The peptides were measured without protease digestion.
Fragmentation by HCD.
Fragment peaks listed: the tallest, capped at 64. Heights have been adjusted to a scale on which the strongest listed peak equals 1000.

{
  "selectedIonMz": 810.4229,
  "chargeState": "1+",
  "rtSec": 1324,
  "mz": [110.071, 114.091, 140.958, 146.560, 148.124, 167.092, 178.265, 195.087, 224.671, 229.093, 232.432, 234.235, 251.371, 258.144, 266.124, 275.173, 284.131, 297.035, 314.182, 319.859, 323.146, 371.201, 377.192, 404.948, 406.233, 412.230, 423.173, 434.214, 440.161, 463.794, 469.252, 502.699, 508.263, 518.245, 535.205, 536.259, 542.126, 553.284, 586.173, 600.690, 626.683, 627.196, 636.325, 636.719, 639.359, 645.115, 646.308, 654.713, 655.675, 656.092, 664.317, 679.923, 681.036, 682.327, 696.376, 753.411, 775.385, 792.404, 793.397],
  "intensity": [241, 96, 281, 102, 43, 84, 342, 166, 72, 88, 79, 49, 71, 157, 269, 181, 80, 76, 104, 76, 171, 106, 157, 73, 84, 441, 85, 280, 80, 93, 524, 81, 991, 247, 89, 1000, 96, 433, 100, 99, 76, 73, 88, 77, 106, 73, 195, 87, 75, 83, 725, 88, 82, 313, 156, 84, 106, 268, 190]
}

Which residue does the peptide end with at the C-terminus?
Lysine, symbol K.

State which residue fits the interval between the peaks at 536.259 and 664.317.
Subtraction gives 128.058, which matches the residue mass of glutamine (Q) (128.059).

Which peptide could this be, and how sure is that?
  GGGGIGHQK, 99%

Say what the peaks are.
110.071: immonium H, 167.092: internal GH-28, 195.087: internal GH, 229.093: b4, 266.124: internal HQ, 275.173: y2, 323.146: internal GHQ, 412.230: y3, 469.252: y4, 508.263: a7, 518.245: b7-18, 536.259: b7, 636.325: a8, 639.359: y6, 646.308: b8-18, 664.317: b8, 696.376: y7, 792.404: precursor-18, 793.397: precursor-17

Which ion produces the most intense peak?
What appears at m/z 536.259 is b7, namely the first 7 residues (GGGGIGH), charge 1+.